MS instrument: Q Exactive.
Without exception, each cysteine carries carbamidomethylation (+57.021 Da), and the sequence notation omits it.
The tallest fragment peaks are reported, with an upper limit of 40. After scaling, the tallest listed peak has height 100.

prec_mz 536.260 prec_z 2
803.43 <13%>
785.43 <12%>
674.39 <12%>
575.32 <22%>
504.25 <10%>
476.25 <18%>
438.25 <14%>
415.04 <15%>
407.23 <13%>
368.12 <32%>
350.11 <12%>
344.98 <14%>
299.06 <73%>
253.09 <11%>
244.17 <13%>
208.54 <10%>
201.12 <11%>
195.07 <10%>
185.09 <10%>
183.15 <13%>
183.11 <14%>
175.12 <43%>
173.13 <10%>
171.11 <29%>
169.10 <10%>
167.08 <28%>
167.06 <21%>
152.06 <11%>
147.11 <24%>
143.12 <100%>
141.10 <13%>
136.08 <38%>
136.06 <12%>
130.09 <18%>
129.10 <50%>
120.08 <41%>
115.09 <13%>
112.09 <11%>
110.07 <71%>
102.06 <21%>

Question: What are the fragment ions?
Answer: 147.11 -> y_1 +K, 407.23 -> y_3 +PY, 171.11 -> b_2 +GL, 129.10 -> y_1-H2O, 130.09 -> y_1-NH3, 476.25 -> y_4-H3PO4, 575.32 -> y_5-H3PO4, 674.39 -> y_6-H3PO4, 803.43 -> y_7-H3PO4, 143.12 -> a_2, 102.06 -> imm E, 136.08 -> imm Y

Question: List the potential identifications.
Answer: GLEVVS(ph)PYK
Match probability: 99%
Close rivals: n/a

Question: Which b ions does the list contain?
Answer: b2.

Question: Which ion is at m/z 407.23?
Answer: That peak, m/z 407.23, is y_3: the last 3 residues (PYK), charge 1+.